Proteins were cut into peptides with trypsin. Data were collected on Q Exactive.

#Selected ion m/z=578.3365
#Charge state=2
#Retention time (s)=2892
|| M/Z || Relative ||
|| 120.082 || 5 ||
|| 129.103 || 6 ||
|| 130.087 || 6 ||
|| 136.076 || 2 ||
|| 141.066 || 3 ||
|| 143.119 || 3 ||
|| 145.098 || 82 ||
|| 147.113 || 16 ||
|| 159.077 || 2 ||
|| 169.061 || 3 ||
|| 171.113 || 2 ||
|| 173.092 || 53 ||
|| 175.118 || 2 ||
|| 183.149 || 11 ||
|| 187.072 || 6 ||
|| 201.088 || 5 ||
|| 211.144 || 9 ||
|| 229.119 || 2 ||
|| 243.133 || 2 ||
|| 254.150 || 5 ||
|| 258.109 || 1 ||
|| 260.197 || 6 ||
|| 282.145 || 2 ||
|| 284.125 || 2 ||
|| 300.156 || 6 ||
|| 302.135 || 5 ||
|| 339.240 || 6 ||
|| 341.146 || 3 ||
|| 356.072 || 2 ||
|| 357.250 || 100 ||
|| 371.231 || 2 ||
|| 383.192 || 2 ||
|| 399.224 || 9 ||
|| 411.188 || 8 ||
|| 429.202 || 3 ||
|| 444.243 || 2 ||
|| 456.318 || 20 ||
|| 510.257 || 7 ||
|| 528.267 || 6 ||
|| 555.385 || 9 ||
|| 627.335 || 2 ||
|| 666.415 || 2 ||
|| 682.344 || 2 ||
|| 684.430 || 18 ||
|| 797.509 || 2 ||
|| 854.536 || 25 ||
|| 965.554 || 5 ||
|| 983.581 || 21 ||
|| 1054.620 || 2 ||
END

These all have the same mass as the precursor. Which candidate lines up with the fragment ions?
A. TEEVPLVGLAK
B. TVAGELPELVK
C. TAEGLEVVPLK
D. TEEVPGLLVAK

The answer is C.

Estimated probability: 99%
Labelled peaks:
129.103  y1-H2O
130.087  y1-NH3
143.119  int(GL-CO)
145.098  a2
147.113  y1
159.077  int(EG-CO)
169.061  int(EG-H2O)
171.113  int(GL)
173.092  b2
183.149  int(PL-CO)
187.072  int(EG)
201.088  int(AE)
211.144  int(PL)
229.119  int(EV)
243.133  int(LE)
258.109  int(AEG)
260.197  y2
282.145  int(EGL-H2O)
284.125  b3-H2O
300.156  int(EGL)
302.135  b3
339.240  y3-H2O
341.146  b4-H2O
357.250  y3
399.224  int(GLEV)
429.202  int(EGLE)
456.318  y4
555.385  y5
666.415  y6-H2O
682.344  b7-H2O
684.430  y6
797.509  y7
854.536  y8
983.581  y9
1054.620  y10